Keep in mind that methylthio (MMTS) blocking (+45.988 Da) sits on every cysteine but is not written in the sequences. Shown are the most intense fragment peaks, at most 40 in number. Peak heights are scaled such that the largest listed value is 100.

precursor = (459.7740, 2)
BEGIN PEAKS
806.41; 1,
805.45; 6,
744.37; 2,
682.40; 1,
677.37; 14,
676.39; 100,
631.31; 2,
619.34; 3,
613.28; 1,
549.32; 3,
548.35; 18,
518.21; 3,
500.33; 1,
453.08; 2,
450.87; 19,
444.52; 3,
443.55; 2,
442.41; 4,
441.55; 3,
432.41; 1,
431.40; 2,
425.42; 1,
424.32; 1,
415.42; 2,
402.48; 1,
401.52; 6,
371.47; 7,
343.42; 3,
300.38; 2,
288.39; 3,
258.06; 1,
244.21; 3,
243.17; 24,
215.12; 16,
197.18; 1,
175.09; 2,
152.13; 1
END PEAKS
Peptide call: LEGAFLIR
Assignment confidence: near certain
Next best: none
Molecular formula: C43H71N11O11
Bonds covered: 7 of 7
Source protein: Protein E(Sev)2B (BEMITA_LOCUS8413, A0A9P0F4Q3)
Position in protein: 78-85
Measured neutral mass: 917.533 Da
Order taken from the database: none
What each peak is:
* 175.09 = y1
* 215.12 = a2
* 243.17 = b2
* 288.39 = y2
* 450.87 = p-H2O 2+
* 518.21 = b5
* 548.35 = y4
* 549.32 = y4 13C
* 613.28 = b6-H2O
* 619.34 = y5
* 631.31 = b6
* 676.39 = y6
* 677.37 = y6 13C
* 744.37 = b7
* 805.45 = y7
* 806.41 = y7 13C

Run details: The sample was prepared from Bemisia tabaci. The sample: material: whole adult insects; medium: cotton seedlings. Proteins were cut into peptides with trypsin. Data were collected on LTQ Orbitrap Velos. MS2 resolution: low (0.5 m/z tolerance).